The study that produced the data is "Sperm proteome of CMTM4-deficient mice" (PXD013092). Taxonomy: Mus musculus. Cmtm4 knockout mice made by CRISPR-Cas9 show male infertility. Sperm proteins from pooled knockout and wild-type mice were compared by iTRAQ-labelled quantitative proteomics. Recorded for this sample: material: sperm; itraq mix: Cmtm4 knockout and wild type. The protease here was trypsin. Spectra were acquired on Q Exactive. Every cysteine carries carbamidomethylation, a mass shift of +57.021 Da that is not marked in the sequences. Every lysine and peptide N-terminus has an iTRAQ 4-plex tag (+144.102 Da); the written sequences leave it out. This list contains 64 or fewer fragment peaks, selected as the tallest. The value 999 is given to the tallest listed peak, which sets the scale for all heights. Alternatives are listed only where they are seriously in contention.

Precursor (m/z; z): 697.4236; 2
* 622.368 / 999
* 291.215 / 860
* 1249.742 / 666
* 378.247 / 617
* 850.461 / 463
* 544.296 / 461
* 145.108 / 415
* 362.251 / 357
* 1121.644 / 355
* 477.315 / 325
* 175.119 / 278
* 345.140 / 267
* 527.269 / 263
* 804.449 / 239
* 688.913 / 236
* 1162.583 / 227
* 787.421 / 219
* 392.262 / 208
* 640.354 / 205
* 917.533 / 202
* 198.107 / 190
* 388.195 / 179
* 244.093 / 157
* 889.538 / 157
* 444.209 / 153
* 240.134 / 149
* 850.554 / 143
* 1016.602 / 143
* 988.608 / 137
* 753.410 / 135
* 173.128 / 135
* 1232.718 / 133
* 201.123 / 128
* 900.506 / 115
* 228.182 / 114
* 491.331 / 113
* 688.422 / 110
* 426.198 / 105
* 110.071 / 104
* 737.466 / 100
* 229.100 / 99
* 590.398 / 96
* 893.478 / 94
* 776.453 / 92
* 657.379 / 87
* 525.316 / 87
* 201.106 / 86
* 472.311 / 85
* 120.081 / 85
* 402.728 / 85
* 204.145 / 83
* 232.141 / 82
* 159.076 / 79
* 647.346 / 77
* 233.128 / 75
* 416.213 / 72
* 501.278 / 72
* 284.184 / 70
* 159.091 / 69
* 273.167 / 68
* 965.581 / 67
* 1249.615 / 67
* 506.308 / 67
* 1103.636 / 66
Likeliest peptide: RQDLFIVSK, 0.99
Modified residues: only the fixed ones | Monoisotopic mass: 1392.8333 Da | Precursor mass error: -0.4 ppm | Share of listed intensity explained: 44% | Bonds covered: 7 of 8 | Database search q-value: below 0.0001 | Organism: Mus musculus | Precursor neutral mass: 1392.833 Da | Order not fixed by the main ion series: R1-Q2
Matched peaks:
| m/z | ion |
|---|---|
| 120.08 | F immonium |
| 145.11 | cleaved tag |
| 291.22 | y1 |
| 378.25 | y2 |
| 402.73 | b5²⁺ |
| 477.32 | y3 |
| 527.27 | b3-NH3 |
| 544.30 | b3 |
| 590.40 | y4 |
| 640.35 | b4-NH3 |
| 657.38 | b4 |
| 688.42 | precursor-H2O²⁺ |
| 688.91 | precursor-NH3²⁺ |
| 737.47 | y5 |
| 776.45 | a5 |
| 787.42 | b5-NH3 |
| 804.45 | b5 |
| 850.55 | y6 |
| 889.54 | a6 |
| 900.51 | b6-NH3 |
| 917.53 | b6 |
| 965.58 | y7 |
| 988.61 | a7 |
| 1016.60 | b7 |
| 1103.64 | b8 |